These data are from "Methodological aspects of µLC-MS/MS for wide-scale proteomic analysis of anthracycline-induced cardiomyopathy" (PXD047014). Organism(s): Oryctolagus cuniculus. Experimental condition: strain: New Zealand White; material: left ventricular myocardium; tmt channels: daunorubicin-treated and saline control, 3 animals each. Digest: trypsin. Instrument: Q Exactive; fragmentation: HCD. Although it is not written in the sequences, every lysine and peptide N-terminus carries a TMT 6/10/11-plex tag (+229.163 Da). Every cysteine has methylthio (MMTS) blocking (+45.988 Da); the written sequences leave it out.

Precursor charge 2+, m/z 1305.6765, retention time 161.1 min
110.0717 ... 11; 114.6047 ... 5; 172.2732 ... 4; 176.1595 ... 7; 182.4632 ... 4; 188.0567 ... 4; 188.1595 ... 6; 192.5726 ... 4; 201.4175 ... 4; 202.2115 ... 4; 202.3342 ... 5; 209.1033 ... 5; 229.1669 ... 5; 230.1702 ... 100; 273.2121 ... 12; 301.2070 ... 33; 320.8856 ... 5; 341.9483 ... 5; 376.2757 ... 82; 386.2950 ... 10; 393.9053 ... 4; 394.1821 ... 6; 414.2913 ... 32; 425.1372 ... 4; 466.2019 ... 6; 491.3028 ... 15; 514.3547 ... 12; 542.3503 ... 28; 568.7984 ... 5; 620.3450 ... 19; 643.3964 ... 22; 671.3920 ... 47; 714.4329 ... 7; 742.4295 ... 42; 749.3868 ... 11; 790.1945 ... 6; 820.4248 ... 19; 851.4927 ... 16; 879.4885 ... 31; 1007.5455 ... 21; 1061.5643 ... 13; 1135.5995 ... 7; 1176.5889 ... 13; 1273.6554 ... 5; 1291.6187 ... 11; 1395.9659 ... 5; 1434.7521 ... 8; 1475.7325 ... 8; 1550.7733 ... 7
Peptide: ALQEAHQQALDDLQAEEDK (confidence 0.99)
Calculated mass: 2609.3339 Da | Precursor error: +1.8 ppm | Share of listed intensity explained: 87% | Bond coverage: 16 of 18 | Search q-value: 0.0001 | Residues whose order the peaks leave open: A9-L10, L13-Q14
Annotation:
y1	376.28
y2	491.30
y3	620.35
y4	749.39
y5	820.42
y7	1061.56
y8	1176.59
y9	1291.62
y11	1475.73
b1	301.21
b2	414.29
b3	542.35
b4	671.39
b5	742.43
b6	879.49
b7	1007.55
b8	1135.60
b11	1434.75
a1	273.21
a2	386.30
a3	514.35
a4	643.40
a5	714.43
a6	851.49
internal AH	209.10
internal HQQ	394.18
internal QEAH	466.20
immonium H	110.07
whole tag	230.17